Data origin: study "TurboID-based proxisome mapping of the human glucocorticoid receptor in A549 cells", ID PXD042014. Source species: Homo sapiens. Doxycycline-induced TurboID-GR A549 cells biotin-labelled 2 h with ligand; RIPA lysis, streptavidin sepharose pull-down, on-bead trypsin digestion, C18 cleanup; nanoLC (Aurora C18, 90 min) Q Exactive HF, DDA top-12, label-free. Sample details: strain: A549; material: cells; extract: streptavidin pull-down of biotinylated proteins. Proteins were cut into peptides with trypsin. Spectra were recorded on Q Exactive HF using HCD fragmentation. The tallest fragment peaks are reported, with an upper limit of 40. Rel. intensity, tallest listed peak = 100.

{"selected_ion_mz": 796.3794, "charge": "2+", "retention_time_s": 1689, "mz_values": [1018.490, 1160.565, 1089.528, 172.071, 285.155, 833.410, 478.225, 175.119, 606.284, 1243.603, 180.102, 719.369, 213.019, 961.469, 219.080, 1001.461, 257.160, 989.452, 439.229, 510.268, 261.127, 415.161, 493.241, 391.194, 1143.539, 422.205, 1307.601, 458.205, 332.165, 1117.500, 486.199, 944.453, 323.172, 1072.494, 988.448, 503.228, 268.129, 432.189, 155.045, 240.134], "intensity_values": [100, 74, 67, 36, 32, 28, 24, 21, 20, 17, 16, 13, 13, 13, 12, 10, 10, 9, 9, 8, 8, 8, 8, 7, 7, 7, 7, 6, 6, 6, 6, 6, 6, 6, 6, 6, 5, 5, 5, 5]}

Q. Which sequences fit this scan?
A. GNLM[Oxidation]AAGQNLQSSER, very high, 99%

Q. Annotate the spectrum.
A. 155.045 b2-NH3, 172.071 b2, 175.119 y1, 219.080 M[Oxidation]A internal, 257.160 a3, 261.127 LM[Oxidation] internal, 268.129 b3-NH3, 285.155 b3, 332.165 LM[Oxidation]A internal, 391.194 y3, 415.161 b4-NH3, 432.189 b4, 439.229 b5-CH4SO, 478.225 y4, 486.199 b5-NH3, 503.228 b5, 510.268 b6-CH4SO, 606.284 y5, 719.369 y6, 833.410 y7, 961.469 y8, 1001.461 y9-NH3, 1018.490 y9, 1072.494 y10-NH3, 1089.528 y10, 1143.539 y11-NH3, 1160.565 y11, 1243.603 y12-CH4SO, 1307.601 y12

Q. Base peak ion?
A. Peak at m/z 1018.490, assigned y9: the last 9 residues (GQNLQSSER), charge 1+.

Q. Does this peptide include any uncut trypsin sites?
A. Count: 0.

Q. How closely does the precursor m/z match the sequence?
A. Since the calculated m/z is 796.3783, the error works out to +1.4 ppm.